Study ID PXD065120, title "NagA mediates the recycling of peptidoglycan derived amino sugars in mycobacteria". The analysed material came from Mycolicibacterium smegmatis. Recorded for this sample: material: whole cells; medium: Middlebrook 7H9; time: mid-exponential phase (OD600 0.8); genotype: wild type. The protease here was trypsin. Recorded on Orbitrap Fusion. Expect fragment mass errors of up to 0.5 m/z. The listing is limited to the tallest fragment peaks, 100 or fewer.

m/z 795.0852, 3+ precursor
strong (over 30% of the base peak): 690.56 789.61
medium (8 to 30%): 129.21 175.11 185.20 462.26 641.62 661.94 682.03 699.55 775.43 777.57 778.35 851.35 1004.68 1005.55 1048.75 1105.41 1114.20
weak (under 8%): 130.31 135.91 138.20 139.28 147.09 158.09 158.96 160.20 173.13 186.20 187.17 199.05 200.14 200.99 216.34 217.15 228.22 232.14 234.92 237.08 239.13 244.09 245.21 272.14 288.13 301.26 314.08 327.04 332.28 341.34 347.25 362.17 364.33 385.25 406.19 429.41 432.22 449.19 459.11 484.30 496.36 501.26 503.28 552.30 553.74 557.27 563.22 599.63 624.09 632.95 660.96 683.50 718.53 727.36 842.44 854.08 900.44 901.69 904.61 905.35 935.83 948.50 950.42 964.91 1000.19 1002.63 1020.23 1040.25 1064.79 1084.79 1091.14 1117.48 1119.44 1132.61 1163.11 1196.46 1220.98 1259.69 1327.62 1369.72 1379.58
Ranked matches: {"RVEEALAMAHRDPSHPGQLLR": "99%"}
Modifications: none
Precursor error: -0.0 ppm
Bonds covered: 10 of 20
From protein: NAD-specific glutamate dehydrogenase (gdh, A0R1C2)
Location: 313-333
Neutral mass: 2382.234 Da
Residues whose order the peaks leave open: E4-M8, A9-R11, P13-H15, P16-Q18
What each peak is: 175.11 -> y1; 228.22 -> a2; 239.13 -> b2-NH3; 288.13 -> y2; 496.36 -> b4-H2O; 632.95 -> b11²⁺; 661.94 -> b18³⁺; 683.50 -> y6; 690.56 -> b12²⁺; 699.55 -> b19³⁺; 851.35 -> b15²⁺; 900.44 -> b8; 1000.19 -> y18²⁺; 1004.68 -> y9; 1005.55 -> y9 M+1; 1048.75 -> b19²⁺; 1064.79 -> y19²⁺; 1105.41 -> b20²⁺ or y20-H2O²⁺; 1114.20 -> y20²⁺; 1379.58 -> b12